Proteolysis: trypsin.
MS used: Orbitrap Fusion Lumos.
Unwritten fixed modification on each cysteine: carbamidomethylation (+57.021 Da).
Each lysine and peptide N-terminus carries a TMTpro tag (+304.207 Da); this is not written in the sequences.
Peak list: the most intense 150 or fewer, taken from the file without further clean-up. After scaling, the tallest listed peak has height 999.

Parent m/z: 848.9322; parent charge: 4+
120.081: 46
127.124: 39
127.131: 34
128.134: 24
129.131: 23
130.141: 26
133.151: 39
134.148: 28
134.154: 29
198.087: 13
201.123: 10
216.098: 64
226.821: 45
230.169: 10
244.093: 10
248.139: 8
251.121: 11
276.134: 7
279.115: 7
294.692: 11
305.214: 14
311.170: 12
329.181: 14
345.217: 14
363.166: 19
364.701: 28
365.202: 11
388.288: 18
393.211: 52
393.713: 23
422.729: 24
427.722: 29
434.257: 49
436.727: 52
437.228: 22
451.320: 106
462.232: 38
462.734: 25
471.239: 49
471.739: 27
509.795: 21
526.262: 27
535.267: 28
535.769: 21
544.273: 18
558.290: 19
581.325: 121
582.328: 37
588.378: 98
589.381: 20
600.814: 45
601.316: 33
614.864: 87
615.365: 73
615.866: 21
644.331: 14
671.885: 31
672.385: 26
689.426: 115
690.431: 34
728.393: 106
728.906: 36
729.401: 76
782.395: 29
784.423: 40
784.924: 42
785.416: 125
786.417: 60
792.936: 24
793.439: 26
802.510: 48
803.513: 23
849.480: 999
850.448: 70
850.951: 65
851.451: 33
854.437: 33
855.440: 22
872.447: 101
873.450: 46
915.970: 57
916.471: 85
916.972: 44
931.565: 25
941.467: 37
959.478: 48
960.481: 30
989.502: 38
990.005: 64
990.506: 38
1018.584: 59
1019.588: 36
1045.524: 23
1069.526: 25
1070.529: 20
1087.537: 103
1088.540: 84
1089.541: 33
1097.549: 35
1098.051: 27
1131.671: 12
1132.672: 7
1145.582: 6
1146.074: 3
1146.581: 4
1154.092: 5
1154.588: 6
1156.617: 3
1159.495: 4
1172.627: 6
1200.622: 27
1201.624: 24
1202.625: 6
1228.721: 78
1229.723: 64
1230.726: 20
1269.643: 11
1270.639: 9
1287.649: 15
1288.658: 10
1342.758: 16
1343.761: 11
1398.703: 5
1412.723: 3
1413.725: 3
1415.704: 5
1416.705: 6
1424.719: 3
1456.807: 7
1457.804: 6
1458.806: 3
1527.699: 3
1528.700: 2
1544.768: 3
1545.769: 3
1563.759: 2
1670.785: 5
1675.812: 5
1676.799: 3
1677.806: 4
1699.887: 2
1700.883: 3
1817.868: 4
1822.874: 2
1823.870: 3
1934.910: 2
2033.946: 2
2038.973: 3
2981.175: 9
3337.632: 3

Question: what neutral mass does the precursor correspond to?
The expression (m/z − 1.00728) × 4 evaluates to 3391.700 Da.

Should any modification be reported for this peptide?
Nope.

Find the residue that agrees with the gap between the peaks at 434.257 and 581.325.
Peak-to-peak difference 147.068; matches phenylalanine (F), residue mass 147.068.

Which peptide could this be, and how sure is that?
EFFGSSQLSQFMDQNNPLSEITHK
Probability: 0.99
Could also be: none

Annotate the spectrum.
* 120.08 = immonium F
* 127.12 = reporter
* 127.13 = reporter
* 128.13 = reporter
* 129.13 = reporter
* 130.14 = reporter
* 133.15 = reporter
* 134.15 = reporter
* 134.15 = reporter
* 198.09 = int SQ-18
* 201.12 = int LS
* 216.10 = int SQ
* 244.09 = int DQ
* 248.14 = int QF-28
* 251.12 = int FM-28
* 276.13 = int QF
* 279.12 = int FM
* 294.69 = y2(2+)
* 305.21 = whole tag
* 311.17 = int SQL-18
* 329.18 = int SQL
* 345.22 = y3(2+)
* 363.17 = int SQF
* 434.26 = b1
* 451.32 = y1
* 509.80 = y6(2+)
* 581.33 = b2
* 582.33 = b2 isotope
* 588.38 = y2
* 589.38 = y2 isotope
* 614.86 = y8(2+)
* 615.37 = y8(2+) isotope
* 615.87 = y8(2+) 2nd isotope
* 671.89 = y9(2+)
* 672.39 = y9(2+) isotope
* 689.43 = y3
* 690.43 = y3 isotope
* 728.39 = b3
* 728.91 = y10(2+)
* 729.40 = b3 isotope
* 784.42 = y11-17(2+)
* 784.92 = y11-17(2+) isotope
* 785.42 = b4
* 786.42 = b4 isotope
* 792.94 = y11(2+)
* 793.44 = y11(2+) isotope
* 802.51 = y4
* 803.51 = y4 isotope
* 854.44 = b5-18
* 855.44 = b5-18 isotope
* 872.45 = b5
* 873.45 = b5 isotope
* 915.97 = y13(2+)
* 916.47 = y13(2+) isotope
* 916.97 = y13(2+) 2nd isotope
* 941.47 = b6-18
* 959.48 = b6
* 960.48 = b6 isotope
* 989.50 = y14(2+)
* 990.01 = y14(2+) isotope
* 990.51 = y14(2+) 2nd isotope
* 1018.58 = y6
* 1019.59 = y6 isotope
* 1069.53 = b7-18
* 1070.53 = b7-18 isotope
* 1087.54 = b7
* 1088.54 = b7 isotope
* 1089.54 = b7 2nd isotope
* 1131.67 = y7
* 1132.67 = y7 isotope
* 1172.63 = a8
* 1200.62 = b8
* 1201.62 = b8 isotope
* 1202.63 = b8 2nd isotope
* 1228.72 = y8
* 1229.72 = y8 isotope
* 1230.73 = y8 2nd isotope
* 1269.64 = b9-18
* 1270.64 = b9-18 isotope
* 1287.65 = b9
* 1288.66 = b9 isotope
* 1342.76 = y9
* 1343.76 = y9 isotope
* 1415.70 = b10
* 1416.71 = b10 isotope
* 1456.81 = y10
* 1457.80 = y10 isotope
* 1458.81 = y10 2nd isotope
* 1544.77 = b11-18
* 1545.77 = b11-18 isotope
* 1675.81 = b12-18
* 1699.89 = y12
* 1700.88 = y12 isotope

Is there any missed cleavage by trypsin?
Missed cleavages: none.

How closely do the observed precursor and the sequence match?
Computed m/z 848.9324, giving -0.2 ppm error.

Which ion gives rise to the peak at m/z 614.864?
The ion observed at m/z 614.864 is y8(2+). It represents the last 8 residues (PLSEITHK), charge 2+.